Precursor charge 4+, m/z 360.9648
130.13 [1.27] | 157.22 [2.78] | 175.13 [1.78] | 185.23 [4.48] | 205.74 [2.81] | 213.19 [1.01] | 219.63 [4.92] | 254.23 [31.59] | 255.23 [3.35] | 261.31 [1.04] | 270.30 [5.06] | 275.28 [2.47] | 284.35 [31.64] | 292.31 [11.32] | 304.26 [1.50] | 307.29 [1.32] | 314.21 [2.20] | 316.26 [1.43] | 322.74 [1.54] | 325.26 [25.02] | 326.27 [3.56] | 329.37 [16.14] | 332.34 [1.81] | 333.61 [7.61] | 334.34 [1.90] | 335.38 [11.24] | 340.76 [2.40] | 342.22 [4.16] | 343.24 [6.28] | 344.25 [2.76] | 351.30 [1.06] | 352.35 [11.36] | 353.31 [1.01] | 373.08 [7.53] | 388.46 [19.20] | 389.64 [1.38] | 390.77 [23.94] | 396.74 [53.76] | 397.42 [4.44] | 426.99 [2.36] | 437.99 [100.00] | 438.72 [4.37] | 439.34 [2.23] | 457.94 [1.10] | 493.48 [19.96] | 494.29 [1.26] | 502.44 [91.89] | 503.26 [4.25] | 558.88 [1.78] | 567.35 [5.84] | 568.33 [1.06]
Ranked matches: {"RPALEVMDILKR": "99%"}
Bonds covered: 5 of 11
Measured neutral mass: 1439.830 Da
Order not fixed by the main ion series: R1-P2, M7-R12
Annotation:
b2: 254.23
b5^2: 284.35
y7^3: 292.31
b3: 325.26
y8^3: 335.38
y6^2: 388.46
y10^3: 396.74
y7^2: 437.99
y8-H2O^2: 493.48
y8^2: 502.44
b5: 567.35
b5 isotope: 568.33

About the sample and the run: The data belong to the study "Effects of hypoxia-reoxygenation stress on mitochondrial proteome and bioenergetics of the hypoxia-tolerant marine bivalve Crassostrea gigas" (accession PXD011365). Sample: Magallana gigas. Sample conditions: material: gill mitochondria; extract: phosphoprotein-enriched mitochondrial proteins. The digesting enzyme was trypsin. MS2 resolution: low (0.5 m/z tolerance).